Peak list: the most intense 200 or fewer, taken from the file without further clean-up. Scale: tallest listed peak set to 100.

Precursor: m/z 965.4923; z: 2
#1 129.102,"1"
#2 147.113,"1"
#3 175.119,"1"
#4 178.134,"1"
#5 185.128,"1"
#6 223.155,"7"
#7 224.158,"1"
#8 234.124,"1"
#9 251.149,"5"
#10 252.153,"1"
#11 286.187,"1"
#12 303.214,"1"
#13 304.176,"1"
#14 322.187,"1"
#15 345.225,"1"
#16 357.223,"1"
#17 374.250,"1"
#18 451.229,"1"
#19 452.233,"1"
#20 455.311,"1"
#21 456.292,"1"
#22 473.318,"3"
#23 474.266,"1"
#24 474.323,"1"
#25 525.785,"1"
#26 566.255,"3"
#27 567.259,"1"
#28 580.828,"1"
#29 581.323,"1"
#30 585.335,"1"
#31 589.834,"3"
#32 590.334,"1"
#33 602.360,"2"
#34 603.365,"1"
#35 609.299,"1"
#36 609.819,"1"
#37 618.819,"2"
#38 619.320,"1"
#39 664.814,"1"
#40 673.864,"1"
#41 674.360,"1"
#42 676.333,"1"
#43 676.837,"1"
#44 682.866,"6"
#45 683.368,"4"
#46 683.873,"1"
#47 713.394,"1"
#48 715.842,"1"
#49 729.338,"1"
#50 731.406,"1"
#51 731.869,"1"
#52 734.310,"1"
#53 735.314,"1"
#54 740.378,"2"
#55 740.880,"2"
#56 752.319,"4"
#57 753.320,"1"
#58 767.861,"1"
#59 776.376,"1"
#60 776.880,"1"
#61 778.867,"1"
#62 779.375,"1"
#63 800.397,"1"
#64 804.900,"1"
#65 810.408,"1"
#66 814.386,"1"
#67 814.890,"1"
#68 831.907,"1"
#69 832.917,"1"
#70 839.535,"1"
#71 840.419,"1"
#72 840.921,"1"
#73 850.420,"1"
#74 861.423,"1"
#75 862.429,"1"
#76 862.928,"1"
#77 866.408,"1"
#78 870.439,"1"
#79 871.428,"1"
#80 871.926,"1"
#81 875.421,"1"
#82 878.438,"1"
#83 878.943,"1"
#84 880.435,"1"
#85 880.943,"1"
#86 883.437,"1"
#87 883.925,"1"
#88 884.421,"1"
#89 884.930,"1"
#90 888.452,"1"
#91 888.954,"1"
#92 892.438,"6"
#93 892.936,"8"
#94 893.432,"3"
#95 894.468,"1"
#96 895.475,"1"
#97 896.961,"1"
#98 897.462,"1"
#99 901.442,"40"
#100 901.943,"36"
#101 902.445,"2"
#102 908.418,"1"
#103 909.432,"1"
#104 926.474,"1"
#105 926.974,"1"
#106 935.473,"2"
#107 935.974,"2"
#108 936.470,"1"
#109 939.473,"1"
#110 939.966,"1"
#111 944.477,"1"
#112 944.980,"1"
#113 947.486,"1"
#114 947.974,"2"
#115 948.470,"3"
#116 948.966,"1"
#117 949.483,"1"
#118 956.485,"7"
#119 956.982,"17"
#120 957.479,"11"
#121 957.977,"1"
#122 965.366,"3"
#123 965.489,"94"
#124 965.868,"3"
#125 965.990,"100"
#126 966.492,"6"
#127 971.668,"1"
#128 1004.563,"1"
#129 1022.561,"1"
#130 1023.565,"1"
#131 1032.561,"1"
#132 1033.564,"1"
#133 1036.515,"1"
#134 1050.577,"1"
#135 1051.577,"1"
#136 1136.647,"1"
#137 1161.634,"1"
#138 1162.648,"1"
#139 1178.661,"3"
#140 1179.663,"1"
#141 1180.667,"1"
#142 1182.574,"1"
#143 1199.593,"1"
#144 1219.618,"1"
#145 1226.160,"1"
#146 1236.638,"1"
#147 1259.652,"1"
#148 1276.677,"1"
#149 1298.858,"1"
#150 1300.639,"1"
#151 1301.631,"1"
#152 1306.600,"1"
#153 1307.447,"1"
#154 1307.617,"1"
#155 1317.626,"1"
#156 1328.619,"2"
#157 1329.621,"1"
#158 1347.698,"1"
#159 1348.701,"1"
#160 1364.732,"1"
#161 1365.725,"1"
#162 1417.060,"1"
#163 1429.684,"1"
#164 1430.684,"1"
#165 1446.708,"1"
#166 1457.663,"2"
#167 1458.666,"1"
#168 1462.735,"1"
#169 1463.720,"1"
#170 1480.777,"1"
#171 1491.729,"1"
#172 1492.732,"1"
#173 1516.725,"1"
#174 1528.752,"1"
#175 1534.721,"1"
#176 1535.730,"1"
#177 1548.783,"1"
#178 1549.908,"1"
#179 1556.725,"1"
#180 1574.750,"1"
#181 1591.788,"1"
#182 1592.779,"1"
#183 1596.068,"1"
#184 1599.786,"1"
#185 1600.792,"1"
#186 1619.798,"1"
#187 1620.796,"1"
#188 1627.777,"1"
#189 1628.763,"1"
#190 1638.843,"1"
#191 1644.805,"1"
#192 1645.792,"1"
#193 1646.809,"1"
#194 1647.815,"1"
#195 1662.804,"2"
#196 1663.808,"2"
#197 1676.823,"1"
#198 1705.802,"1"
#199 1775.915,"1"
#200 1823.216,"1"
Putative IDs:
- HIAEDADRKYEEVARK [firm]
Calculated mass: 1928.9704 Da | Matched intensity: 72% | Backbone bonds with an ion: 14 of 15 | From protein: Tropomyosin alpha-1 chain (TPM1, P09493) | Position in protein: 153-168 | Order taken from the database: A6-D7
Fragment ions:
| m/z | ion |
|---|---|
| 965.99 | parent^2 iso1 |
| 965.49 | parent^2 |
| 956.98 | parent-17^2 |
| 957.48 | parent-17^2 iso1 |
| 892.94 | b15^2 iso1 |
| 223.16 | a2 |
| 956.49 | parent-18^2 |
| 966.49 | parent^2 iso2 |
| 682.87 | y11^2 |
| 892.44 | b15^2 |
| 251.15 | b2 |
| 752.32 | b7 |
| 683.37 | y11^2 iso1 |
| 589.83 | y9^2 |
| 566.26 | b5 |
| 1178.66 | y9 |
| 473.32 | y4 |
| 893.43 | b15^2 iso2 |
| 602.36 | y5 |
| 740.38 | y12^2 |
| 1662.80 | y14-17 |
| 1457.66 | b12 |
| 1663.81 | y14-17 iso1 |
| 740.88 | y12^2 iso1 |
| 1328.62 | b11 |
| 883.93 | b15-17^2 |
| 1179.66 | y9 iso1 |
| 1022.56 | y8 |
| 590.33 | y9^2 iso1 |
| 884.42 | b15-17^2 iso1 |
| 1329.62 | b11 iso1 |
| 894.47 | y7 |
| 1458.67 | b12 iso1 |
| 753.32 | b7 iso1 |
| 304.18 | b3-18 |
| 451.23 | b4 |
| 1364.73 | y11 |
| 840.42 | y14^2 |
| 1347.70 | y11-17 |
| 957.98 | parent-17^2 iso2 |
| 908.42 | b8 |
| 322.19 | b3 |
| 1161.63 | y9-17 |
| 778.87 | b13^2 |
| 897.46 | y15^2 iso1 |
| 1365.73 | y11 iso1 |
| 814.39 | b14^2 |
| 1023.57 | y8 iso1 |
| 224.16 | a2 iso1 |
| 1462.74 | y12-17 |
| 896.96 | y15^2 |
| 840.92 | y14^2 iso1 |
| 814.89 | b14^2 iso1 |
| 804.90 | y13^2 |
| 1036.52 | b9 |
| 1627.78 | b14 |
| 1348.70 | y11-17 iso1 |
| 581.32 | y9-17^2 |
| 888.95 | y15-17^2 iso1 |
| 1556.73 | b13 |
| 831.91 | y14-17^2 |
| 374.25 | y3 |
| 357.22 | y3-17 |
| 474.32 | y4 iso1 |
| 567.26 | b5 iso1 |
| 779.38 | b13^2 iso1 |
| 888.45 | y15-17^2 |
| 303.21 | y2 |
| 252.15 | b2 iso1 |
| 603.37 | y5 iso1 |
| 895.48 | y7 iso1 |
| 674.36 | y11-18^2 iso1 |
| 883.44 | b15-18^2 |
| 731.87 | y12-17^2 |
| 456.29 | y4-17 |
| 731.41 | y6 |
| 729.34 | b12^2 |
| 884.93 | b15-17^2 iso2 |
| 286.19 | y2-17 |
| 129.10 | y1-18 |
| 673.86 | y11-18^2 |
| 580.83 | y9-18^2 |
| 147.11 | y1 |
| 664.81 | b11^2 |
| 734.31 | b7-18 |
| 585.34 | y5-17 |
| 735.31 | b7-18 iso1 |
| 713.39 | y6-18 |
| 452.23 | b4 iso1 |
| 1180.67 | y9 iso2 |
| 683.87 | y11^2 iso2 |
| 455.31 | y4-18 |
| 185.13 | int. IA |

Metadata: Derived from Homo sapiens. Recorded for this sample: clinical group: histologically normal; time: fetal; material: heart; extract: basic reversed-phase peptide fractionation; method: basic reversed-phase fractionation, LTQ Orbitrap Elite; fraction: 03. Cleaved with trypsin. Fragmentation type: HCD.